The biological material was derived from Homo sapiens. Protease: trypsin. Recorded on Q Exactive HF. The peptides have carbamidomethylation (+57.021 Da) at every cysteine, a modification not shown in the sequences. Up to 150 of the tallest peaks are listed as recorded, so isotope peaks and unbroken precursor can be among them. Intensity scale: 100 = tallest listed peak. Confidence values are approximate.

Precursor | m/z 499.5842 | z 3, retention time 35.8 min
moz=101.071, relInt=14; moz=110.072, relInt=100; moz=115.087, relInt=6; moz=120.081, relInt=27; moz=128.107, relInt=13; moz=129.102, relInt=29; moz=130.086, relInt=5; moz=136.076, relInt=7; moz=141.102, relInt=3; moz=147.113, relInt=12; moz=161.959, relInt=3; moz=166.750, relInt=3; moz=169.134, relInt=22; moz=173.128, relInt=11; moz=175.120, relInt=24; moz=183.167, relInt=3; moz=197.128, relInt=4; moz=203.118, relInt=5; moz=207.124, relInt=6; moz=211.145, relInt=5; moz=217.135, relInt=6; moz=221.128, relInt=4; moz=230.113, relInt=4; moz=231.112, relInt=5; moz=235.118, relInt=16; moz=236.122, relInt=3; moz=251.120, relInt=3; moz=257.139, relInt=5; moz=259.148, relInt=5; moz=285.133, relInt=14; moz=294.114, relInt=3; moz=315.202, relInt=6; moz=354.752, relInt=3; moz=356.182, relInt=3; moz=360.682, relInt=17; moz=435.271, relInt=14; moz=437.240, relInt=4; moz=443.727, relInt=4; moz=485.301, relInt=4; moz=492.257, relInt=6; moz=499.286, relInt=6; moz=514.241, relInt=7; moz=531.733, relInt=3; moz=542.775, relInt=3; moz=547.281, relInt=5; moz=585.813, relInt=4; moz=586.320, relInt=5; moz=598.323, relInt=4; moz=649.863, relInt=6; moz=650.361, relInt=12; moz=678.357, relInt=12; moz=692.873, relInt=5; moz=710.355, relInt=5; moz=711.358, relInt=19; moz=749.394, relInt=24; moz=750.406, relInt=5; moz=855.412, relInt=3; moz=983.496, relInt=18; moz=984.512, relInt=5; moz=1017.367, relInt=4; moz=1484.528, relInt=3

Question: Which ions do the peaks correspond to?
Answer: 175.120 -> y1 +R | 435.271 -> y3 +FL | 678.357 -> y5 +QD | 749.394 -> y6 +A | 443.727 -> y7^2 +H | 983.496 -> y8 +P | 492.257 -> y8^2 | 285.133 -> b2 +HF | 514.241 -> b4 +TQ | 531.733 -> b9^2 | 547.281 -> y9-H2O^2 | 257.139 -> a2 | 207.124 -> internal-PH-CO | 230.113 -> internal-TQ | 235.118 -> internal-PH | 101.071 -> imm. Q | 110.072 -> imm. H | 120.081 -> imm. F | 236.122 -> internal-PH+i

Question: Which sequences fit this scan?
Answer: HFTQPHAQDFLR
Reliability: 99%